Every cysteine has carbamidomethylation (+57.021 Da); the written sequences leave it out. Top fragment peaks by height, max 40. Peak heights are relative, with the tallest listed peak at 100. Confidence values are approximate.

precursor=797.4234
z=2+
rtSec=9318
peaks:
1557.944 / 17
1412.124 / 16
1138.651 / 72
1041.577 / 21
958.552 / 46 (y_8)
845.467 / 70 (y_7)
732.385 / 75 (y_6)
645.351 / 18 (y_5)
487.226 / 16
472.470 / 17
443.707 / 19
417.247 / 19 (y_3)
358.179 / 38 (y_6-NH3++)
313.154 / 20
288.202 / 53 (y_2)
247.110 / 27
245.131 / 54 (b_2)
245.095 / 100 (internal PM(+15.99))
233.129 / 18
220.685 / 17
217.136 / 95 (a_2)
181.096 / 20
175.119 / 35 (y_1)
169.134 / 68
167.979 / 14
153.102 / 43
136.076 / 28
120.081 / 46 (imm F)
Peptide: IMFPM(+15.99)IISVEEIR
Probability correct: 0.99
Modified residues: oxidation on M5 | Theoretical neutral mass: 1592.8306 Da | Precursor error: +1.0 ppm | Explained intensity: 60% | Bonds covered: 8 of 12 | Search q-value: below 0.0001 | Protein: Phosphoenolpyruvate-protein phosphotransferase (ptsI, B4EZR7) | Species: Proteus mirabilis | Order taken from the database: I1-M2, F3-M5, V9-E10

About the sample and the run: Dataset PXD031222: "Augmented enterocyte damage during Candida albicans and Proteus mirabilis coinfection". Organisms in this study: Candida albicans and Proteus mirabilis HI4320. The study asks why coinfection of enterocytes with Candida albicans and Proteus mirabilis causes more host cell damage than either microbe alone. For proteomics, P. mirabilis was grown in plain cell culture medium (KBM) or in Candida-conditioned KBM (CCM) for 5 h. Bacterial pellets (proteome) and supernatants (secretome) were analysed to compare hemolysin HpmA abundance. Sample details: strain: HI4320; medium: KBM cell culture medium; treatment: none (unconditioned medium); time: 5 h. Enzymatic digestion was performed using trypsin. Spectra were acquired on Q Exactive HF.